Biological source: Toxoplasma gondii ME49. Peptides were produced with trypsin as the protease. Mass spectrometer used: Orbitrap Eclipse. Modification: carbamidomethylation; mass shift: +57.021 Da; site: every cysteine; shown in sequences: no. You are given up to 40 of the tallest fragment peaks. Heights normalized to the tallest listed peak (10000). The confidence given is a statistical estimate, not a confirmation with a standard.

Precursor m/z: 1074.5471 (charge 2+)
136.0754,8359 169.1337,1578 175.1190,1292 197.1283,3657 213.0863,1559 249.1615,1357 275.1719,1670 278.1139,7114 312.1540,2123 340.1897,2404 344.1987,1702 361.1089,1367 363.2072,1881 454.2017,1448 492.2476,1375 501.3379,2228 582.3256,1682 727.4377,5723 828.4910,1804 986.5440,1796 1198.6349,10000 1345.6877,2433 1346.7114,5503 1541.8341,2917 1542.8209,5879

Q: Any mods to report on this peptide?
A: No modifications to list.

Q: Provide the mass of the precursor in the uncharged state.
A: Taking the proton mass 1.00728 off the m/z and then multiplying by 2 gives 2147.080 Da.

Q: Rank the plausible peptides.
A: GGYLTDPVFPDASTPELLQK, 0.99

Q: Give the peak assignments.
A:
| m/z | ion |
|---|---|
| 275.1719 | y2 |
| 501.3379 | y4 |
| 727.4377 | y6 |
| 828.4910 | y7 |
| 986.5440 | y9 |
| 1198.6349 | y11 |
| 1345.6877 | y12 |
| 1541.8341 | y14 |
| 278.1139 | b3 |
| 492.2476 | b5 |
| 169.1337 | internal PV-CO |
| 197.1283 | internal PV |
| 213.0863 | internal DP |
| 312.1540 | internal DPV |
| 340.1897 | internal PEL |
| 344.1987 | internal PVF |
| 136.0754 | immonium Y |

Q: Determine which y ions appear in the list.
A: y2, y4, y6, y7, y9, y11, y12 and y14.